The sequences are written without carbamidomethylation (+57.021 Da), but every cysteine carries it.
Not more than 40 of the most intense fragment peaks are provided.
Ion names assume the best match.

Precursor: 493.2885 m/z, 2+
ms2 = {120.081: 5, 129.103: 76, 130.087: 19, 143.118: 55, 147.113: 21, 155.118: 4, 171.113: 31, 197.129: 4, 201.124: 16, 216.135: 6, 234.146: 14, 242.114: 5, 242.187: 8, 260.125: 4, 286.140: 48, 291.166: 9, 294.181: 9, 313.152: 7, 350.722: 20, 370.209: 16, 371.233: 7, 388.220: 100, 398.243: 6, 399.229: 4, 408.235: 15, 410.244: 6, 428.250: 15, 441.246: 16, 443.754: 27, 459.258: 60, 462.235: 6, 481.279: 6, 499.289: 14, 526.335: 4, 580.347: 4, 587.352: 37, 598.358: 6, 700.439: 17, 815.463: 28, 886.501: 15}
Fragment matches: 129.10 y1-H2O, 130.09 y1-NH3, 143.12 a2, 147.11 y1, 171.11 b2, 216.14 y2-H2O, 234.15 y2, 242.11 int PGS, 242.19 int LK, 286.14 b3, 291.17 y3, 294.18 y6²⁺, 313.15 int APGS, 350.72 y7²⁺, 370.21 y4-H2O, 371.23 a4, 388.22 y4, 399.23 b4, 408.24 y8²⁺, 428.25 int ADLK, 441.25 y5-H2O, 443.75 y9²⁺, 459.26 y5, 580.35 b6-H2O, 587.35 y6, 598.36 b6, 700.44 y7, 815.46 y8, 886.50 y9
Likeliest peptide: VADLKAPGSK
Estimated confidence: almost certain
Elemental formula: C43H76N12O14
Intensity explained: 90%
Bonds covered: 9 of 9
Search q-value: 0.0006
Precursor neutral mass: 984.562 Da
Order taken from the database: none

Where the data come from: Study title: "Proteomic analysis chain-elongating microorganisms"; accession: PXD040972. Sample details: organism: Clostridium kluyveri-dominated enrichment culture; material: cell pellet; medium: mineral medium. The proteins were cleaved with trypsin. How were the spectra acquired? On Q Exactive, using HCD.